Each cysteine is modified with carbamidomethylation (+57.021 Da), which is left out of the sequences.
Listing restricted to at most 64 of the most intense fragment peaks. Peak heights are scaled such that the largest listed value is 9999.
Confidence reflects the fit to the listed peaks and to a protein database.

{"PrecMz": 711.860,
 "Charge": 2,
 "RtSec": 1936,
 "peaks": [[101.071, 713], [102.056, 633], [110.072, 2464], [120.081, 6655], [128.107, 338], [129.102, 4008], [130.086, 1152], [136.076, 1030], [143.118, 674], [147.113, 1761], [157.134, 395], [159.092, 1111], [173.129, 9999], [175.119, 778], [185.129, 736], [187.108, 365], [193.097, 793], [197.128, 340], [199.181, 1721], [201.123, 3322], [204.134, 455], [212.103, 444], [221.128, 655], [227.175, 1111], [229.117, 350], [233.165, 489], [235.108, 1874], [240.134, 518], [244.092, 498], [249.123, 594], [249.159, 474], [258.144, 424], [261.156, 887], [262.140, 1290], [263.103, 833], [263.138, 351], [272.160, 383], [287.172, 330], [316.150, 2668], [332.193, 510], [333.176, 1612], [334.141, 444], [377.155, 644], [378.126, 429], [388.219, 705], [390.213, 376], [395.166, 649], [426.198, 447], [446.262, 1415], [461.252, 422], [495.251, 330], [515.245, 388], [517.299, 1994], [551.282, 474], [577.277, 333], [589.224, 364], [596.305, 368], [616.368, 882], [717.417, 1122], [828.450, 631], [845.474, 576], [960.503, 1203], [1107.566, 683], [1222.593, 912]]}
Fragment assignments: 147.113 (y1) | 262.140 (y2) | 333.176 (y3) | 446.262 (y4) | 517.299 (y5) | 616.368 (y6) | 717.417 (y7) | 845.474 (y8) | 960.503 (y9) | 1107.566 (y10) | 1222.593 (y11) | 201.123 (b2) | 316.150 (b3) | 129.102 (y1-H2O) | 130.086 (y1-NH3) | 828.450 (y8-NH3) | 173.129 (a2) | 157.134 (internal AL-CO) | 185.129 (internal AL) | 229.117 (internal LD) | 235.108 (internal DF-CO) | 244.092 (internal DQ) | 263.103 (internal DF) | 272.160 (internal TVA) | 101.071 (Q immonium) | 120.081 (F immonium)
Proposed peptide: SLDFDQTVALADK
Posterior probability: 99%
Mods: none
Chemical formula: C62H99N15O23
Bonds covered: 11 of 12
Termini: one end was not made by the enzyme
Stretches of unproven order: S1-L2

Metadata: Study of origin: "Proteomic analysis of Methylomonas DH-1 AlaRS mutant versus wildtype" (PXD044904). Sample organism: Methylomonas sp. Experimental condition: strain: DH-1; material: cells; medium: nitrate mineral salts medium with 20% methane. Proteolysis was carried out with trypsin. MS2 spectra: HCD, acquired on Q Exactive Plus.